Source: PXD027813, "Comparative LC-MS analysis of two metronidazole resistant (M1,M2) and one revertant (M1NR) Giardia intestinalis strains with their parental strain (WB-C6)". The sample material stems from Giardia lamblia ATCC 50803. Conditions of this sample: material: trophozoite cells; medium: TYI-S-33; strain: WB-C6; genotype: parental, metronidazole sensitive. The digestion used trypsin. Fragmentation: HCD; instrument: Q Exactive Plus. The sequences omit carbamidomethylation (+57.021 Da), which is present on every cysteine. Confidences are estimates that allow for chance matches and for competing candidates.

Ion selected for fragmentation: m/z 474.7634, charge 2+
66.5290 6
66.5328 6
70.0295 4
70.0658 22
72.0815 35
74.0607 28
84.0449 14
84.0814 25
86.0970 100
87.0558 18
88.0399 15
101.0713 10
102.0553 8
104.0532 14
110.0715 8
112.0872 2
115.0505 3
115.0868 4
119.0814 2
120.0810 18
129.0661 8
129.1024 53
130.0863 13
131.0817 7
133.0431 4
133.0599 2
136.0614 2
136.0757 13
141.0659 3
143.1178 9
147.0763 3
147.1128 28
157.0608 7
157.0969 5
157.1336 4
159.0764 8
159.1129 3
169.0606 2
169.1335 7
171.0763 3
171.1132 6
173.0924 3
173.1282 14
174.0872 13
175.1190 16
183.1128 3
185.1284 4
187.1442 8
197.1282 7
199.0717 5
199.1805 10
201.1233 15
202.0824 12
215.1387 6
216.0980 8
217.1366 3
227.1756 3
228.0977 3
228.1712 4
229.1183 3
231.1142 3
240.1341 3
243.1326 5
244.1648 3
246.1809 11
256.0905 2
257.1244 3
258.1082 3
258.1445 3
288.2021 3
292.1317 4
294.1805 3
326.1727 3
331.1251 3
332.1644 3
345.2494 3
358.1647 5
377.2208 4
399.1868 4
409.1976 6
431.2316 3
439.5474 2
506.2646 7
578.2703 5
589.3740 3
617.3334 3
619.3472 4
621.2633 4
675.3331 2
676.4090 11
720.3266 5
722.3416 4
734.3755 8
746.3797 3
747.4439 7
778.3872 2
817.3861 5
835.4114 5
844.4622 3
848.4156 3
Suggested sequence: NSASIMVVK [near certain, 99%]
Chemical formula: C40H73N11O13S
Error: +1.3 ppm
Intensity explained: 43%
Bonds covered: 6 of 8
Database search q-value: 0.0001
Protein match: Serine/threonine-protein phosphatase (GL50803_0015215, A8B748)
Organism: Giardia intestinalis
Precursor neutral mass: 947.512 Da
Peaks accounted for: {"72.0815": "imm V", "84.0814": "imm K-NH3", "86.0970": "imm L/I", "87.0558": "a1", "104.0532": "imm M", "129.1024": "y1-H2O", "130.0863": "y1-NH3", "147.1128": "y1", "174.0872": "a2", "202.0824": "b2", "228.1712": "y2-H2O", "246.1809": "y2", "256.0905": "b3-NH3", "332.1644": "internal SIM", "345.2494": "y3", "431.2316": "internal SIMV", "589.3740": "y5", "676.4090": "y6", "747.4439": "y7"}
Likely co-fragmented peptide: IGSLSMANR, 2+, precursor 474.75. Ions: b2 171.1132, y1 175.1190, b3 258.1445, y5 578.2703, y7 778.3872, y8 835.4114